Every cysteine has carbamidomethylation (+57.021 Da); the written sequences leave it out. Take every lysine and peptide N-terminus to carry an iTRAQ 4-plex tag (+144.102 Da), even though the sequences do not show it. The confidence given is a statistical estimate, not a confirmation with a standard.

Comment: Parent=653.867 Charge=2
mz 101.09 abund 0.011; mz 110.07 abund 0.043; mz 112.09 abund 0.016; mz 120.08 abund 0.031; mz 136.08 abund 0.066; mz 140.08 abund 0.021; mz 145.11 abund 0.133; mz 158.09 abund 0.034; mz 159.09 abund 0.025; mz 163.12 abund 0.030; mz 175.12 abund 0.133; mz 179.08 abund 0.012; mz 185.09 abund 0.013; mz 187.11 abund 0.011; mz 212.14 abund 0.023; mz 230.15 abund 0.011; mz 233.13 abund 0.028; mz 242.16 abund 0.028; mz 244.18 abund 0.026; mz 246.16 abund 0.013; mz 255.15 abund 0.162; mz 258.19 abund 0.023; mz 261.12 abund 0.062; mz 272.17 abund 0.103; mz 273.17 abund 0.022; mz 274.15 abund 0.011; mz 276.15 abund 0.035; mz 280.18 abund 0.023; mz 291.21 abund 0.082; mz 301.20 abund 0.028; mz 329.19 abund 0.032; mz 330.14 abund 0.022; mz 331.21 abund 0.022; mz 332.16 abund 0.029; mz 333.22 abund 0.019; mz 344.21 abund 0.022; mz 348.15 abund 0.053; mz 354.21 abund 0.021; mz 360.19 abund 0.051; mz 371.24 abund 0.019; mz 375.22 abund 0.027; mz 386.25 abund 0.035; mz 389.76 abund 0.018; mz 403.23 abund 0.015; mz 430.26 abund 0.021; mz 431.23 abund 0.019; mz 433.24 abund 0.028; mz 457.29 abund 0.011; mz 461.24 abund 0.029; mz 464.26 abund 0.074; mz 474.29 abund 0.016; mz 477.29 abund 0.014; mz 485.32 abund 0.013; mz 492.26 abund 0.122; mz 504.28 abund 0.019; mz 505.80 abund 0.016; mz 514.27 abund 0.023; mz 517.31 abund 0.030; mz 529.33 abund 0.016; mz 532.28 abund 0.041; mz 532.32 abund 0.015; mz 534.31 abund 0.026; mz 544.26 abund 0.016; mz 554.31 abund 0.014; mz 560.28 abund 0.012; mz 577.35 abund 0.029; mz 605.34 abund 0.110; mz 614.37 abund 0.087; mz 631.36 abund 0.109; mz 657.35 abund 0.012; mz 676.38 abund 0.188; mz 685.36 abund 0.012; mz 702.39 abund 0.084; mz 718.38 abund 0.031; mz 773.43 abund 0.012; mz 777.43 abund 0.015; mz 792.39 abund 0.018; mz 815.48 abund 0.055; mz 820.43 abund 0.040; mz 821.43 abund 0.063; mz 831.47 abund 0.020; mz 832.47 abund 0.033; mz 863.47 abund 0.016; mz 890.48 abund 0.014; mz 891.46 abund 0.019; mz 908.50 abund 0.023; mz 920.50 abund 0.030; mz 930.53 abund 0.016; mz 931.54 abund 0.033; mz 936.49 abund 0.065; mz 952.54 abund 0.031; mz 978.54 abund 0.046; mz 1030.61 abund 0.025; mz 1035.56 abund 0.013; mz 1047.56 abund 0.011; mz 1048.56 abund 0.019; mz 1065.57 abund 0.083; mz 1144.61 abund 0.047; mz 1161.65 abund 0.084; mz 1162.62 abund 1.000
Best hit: PSYIAPYVPR, 99%
Mods: only the fixed ones
Theoretical neutral mass: 1305.7203 Da
Bonds covered: 9 of 9
Species: Mus musculus
Measured neutral mass: 1305.719 Da
Specificity: one end was not made by the enzyme
Marked peaks:
- 676.38: b5
- 255.15: y2-NH3
- 145.11: cleaved tag
- 175.12: y1
- 492.26: b3
- 605.34: b4
- 631.36: y5
- 272.17: y2
- 702.39: y6
- 1065.57: y9
- 464.26: a3
- 136.08: imm(Y)
- 936.49: b7
- 815.48: y7
- 360.19: PYV internal
- 978.54: y8
- 158.09: y1-NH3
- 329.19: b2
- 332.16: APY internal
- 577.35: a4
- 242.16: b1
- 301.20: a2
- 908.50: a7
- 354.21: y3-NH3
- 371.24: y3
- 431.23: APYV internal
- 112.09: imm(R-NH3)
- 1035.56: b8
- 773.43: b6
- 685.36: y6-NH3
- 1047.56: y9-H2O

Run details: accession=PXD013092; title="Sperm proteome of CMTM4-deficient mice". Biological source: Mus musculus. Sample conditions: material: sperm; itraq mix: Cmtm4 knockout and wild type. Digestion enzyme: trypsin. Acquisition was done on Q Exactive.